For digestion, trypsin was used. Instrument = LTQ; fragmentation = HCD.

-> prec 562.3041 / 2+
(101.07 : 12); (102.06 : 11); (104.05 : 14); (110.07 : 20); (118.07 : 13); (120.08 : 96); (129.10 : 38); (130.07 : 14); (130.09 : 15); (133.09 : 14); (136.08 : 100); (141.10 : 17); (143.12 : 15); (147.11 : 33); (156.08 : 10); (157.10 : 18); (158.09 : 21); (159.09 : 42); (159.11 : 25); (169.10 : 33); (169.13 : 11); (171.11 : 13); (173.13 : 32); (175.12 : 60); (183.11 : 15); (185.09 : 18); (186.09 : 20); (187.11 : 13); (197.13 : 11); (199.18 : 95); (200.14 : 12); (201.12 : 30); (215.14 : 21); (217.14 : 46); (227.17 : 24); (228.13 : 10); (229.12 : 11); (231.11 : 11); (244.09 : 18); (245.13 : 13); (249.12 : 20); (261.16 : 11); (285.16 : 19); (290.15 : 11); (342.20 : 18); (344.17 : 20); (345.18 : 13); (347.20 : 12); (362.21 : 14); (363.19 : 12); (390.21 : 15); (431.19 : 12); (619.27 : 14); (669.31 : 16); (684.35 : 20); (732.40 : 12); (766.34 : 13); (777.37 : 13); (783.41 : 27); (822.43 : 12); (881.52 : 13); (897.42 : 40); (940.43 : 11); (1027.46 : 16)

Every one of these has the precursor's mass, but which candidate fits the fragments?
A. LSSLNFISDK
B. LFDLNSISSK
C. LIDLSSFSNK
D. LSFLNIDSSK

C
Compare the matched b and y ions: 2 for A, 2 for B, 6 for C and 2 for D.

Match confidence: 0.99
Peak assignments:
120.08: F immonium
199.18: a2
897.42: y8
129.10: y1-H2O
147.11: y1
227.17: b2
342.20: b3
669.31: y6
130.09: y1-NH3
261.16: y2